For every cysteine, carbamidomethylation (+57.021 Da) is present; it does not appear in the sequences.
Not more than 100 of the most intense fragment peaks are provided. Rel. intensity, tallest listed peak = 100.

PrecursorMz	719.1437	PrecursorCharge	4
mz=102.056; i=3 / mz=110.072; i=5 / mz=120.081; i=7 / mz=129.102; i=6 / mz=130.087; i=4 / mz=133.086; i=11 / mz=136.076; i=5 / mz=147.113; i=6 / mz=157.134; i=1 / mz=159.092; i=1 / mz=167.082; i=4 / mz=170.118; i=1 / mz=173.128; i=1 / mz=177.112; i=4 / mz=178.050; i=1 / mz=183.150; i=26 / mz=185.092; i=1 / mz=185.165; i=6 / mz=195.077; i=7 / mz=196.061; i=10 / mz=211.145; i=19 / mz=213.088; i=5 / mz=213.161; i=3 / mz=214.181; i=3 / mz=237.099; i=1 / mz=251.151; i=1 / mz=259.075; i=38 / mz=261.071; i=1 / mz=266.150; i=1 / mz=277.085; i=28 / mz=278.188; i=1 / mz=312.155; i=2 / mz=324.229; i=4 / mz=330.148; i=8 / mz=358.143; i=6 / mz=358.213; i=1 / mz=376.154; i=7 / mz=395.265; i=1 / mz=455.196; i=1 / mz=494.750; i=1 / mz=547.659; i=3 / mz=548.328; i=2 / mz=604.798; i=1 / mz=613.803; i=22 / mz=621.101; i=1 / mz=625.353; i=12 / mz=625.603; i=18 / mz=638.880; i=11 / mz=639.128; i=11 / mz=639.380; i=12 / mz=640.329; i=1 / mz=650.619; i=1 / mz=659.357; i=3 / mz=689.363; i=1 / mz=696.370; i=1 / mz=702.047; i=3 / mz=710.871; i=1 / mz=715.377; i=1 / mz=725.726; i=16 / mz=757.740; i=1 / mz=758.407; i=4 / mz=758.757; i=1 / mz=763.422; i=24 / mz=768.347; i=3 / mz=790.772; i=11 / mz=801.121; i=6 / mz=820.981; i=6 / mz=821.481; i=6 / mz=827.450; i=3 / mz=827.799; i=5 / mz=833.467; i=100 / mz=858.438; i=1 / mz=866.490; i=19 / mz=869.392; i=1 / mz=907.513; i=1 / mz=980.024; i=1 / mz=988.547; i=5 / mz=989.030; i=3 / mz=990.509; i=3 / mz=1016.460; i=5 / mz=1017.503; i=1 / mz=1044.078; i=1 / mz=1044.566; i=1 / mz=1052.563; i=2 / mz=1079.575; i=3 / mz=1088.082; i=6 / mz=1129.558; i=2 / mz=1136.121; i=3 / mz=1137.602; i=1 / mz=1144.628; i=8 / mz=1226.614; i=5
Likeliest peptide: EM(+15.99)VPIIAQYGDVLVRNLRREAETGK
Assignment confidence: good, 90%
Mods: oxidation on M2; Elemental formula: C124H209N37O39S; Monoisotopic mass: 2872.5229 Da; Explained intensity: 68%; Backbone bonds with an ion: 9 of 24; Measured neutral mass: 2872.546 Da
Assigned peaks: 102.056 = a1+; 129.102 = y1-H2O+; 130.087 = y1-NH3+; 136.076 = imm(Y); 147.113 = y1+; 183.150 = PI-CO internal; 185.165 = VL-CO internal; 211.145 = PI internal; 213.088 = b2-CH4SO+; 213.161 = VL internal; 259.075 = b2-H2O+; 277.085 = b2+; 312.155 = b3-CH4SO+; 324.229 = PII internal; 358.143 = b3-H2O+; 376.154 = b3+; 395.265 = PIIA internal; 455.196 = b4-H2O+; 547.659 = y14+++; 625.353 = y22++++; 625.603 = y22++++ M+1; 659.357 = y17+++; 702.047 = y18+++; 725.726 = y19+++; 763.422 = y20+++; 801.121 = y21+++; 820.981 = y14++; 821.481 = y14++ M+1; 833.467 = y22+++; 866.490 = y23+++; 980.024 = y17-NH3++; 988.547 = y17++; 1052.563 = y18++; 1079.575 = y19-NH3++; 1088.082 = y19++; 1136.121 = y20-NH3++; 1144.628 = y20++

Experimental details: The sample was sourced from Homo sapiens. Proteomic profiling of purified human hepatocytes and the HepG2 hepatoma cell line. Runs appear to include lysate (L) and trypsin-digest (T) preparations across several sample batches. The sample: method: Q Exactive, LC-MS/MS. Proteins were subjected to digestion with trypsin. Ions fragmented via HCD.